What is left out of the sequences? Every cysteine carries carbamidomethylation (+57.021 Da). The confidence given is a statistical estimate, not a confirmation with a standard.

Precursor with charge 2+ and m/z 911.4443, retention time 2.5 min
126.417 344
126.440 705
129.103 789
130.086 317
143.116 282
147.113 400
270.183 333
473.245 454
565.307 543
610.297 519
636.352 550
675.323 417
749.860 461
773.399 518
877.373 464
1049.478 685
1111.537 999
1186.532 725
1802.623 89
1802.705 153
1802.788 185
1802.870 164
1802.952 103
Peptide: VAVTGHAHSHNTHYYK
Chance of being right: 99%
PTMs: none
Elemental formula: C81H116N26O23
Error: +1.9 ppm
Stretches of unproven order: V1-V3, T4-H6, S9-N11
Assigned peaks: 129.103 = y1-H2O, 130.086 = y1-NH3, 143.116 = a2, 147.113 = y1, 270.183 = b3, 473.245 = y3, 565.307 = b6, 610.297 = y4, 636.352 = b7, 675.323 = b13++, 773.399 = b8, 1049.478 = y8, 1111.537 = b11, 1186.532 = y9

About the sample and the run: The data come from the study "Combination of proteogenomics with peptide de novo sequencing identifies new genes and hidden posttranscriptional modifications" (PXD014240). Species: Sordaria macrospora. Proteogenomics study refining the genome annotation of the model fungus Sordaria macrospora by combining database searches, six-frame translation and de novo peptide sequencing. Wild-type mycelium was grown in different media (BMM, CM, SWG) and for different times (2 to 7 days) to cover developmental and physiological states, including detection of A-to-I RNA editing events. Conditions of this sample: strain: R19027 (wild type); genotype: wild type; genome: PRJNA391581; material: mycelium; time: 7 days; medium: BMM liquid medium; method: trypsin digestion, pH 8. Digestion enzyme: trypsin.